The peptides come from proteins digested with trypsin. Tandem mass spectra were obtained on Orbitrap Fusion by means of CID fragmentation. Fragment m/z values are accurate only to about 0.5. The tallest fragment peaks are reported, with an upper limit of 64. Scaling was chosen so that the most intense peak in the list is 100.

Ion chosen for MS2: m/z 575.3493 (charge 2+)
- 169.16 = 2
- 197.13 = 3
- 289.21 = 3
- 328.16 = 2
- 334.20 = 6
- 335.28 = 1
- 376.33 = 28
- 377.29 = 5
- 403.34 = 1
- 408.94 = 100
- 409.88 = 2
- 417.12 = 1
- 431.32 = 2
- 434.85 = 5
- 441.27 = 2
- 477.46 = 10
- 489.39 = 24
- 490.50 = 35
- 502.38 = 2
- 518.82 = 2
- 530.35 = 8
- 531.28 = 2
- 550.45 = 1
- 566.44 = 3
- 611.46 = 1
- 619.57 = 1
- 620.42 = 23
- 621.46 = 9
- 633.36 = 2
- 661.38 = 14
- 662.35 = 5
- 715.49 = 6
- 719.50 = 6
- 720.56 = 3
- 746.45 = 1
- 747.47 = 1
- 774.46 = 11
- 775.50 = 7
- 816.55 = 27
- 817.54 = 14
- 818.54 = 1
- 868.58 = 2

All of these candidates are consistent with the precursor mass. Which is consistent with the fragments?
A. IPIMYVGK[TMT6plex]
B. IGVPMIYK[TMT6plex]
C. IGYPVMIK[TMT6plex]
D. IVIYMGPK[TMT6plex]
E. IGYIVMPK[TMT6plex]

Option: C; peptide: IGYPVMIK[TMT6plex]. Match counts for b and y ions: 3 for A, 5 for B, 13 for C, 7 for D and 7 for E.

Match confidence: 0.99
Fragment matches: y1 = 376.33 | y2 = 489.39 | y3 = 620.42 | y4 = 719.50 | y5 = 816.55 | y5^2 = 408.94 | y6^2 = 490.50 | y7^2 = 518.82 | b3 = 334.20 | b5 = 530.35 | b6 = 661.38 | b7 = 774.46 | a5 = 502.38 | parent-18^2 = 566.44 | y1+i = 377.29 | b5+i = 531.28 | y3+i = 621.46 | b6+i = 662.35 | y4+i = 720.56 | b7+i = 775.50 | y5+i = 817.54